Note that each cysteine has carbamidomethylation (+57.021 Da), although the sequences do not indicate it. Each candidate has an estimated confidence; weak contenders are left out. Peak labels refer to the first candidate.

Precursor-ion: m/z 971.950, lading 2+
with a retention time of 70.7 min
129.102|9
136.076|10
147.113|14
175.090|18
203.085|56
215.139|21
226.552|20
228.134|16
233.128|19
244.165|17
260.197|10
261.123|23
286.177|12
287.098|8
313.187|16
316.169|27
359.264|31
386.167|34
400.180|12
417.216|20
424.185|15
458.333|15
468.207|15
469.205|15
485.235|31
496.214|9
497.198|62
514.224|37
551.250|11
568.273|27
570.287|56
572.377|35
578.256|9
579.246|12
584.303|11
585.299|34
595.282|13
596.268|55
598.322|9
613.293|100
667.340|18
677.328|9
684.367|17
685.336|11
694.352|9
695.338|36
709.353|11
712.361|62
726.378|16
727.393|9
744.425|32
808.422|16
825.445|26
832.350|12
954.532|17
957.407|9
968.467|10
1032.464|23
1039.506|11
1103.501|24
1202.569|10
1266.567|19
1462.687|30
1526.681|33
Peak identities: {"147.113": "y1", "244.165": "y2", "570.287": "y5", "832.350": "y7", "1032.464": "y9", "1103.501": "y10", "1266.567": "y11", "1526.681": "y13", "203.085": "b2", "316.169": "b3", "417.216": "b4", "677.328": "b6", "129.102": "y1-H2O", "968.467": "y9-CH4SO", "1039.506": "y10-CH4SO", "1202.569": "y11-CH4SO", "1462.687": "y13-CH4SO", "175.090": "a2", "286.177": "int AIT", "424.185": "int PYY", "695.338": "int PYYASL", "136.076": "Y immonium"}
Shortlist:
  MAITPYYASLM[+15.9949]DPDNPK	99%
Mods: oxidation on M11; Molecular formula: C86H131N19O28S2; Share of listed intensity explained: 33%; Backbone bonds with an ion: 10 of 16; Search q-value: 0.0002; Species: Fervidobacterium pennivorans; Measured neutral mass: 1941.885 Da; Residues the ladder does not order: M1-A2, P5-Y6, S9-L10, M11-D12, P13-N15

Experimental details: Origin (species): Fervidobacterium pennivorans DSM 9078. Enzyme: trypsin. Instrument of acquisition: Orbitrap Exploris 480.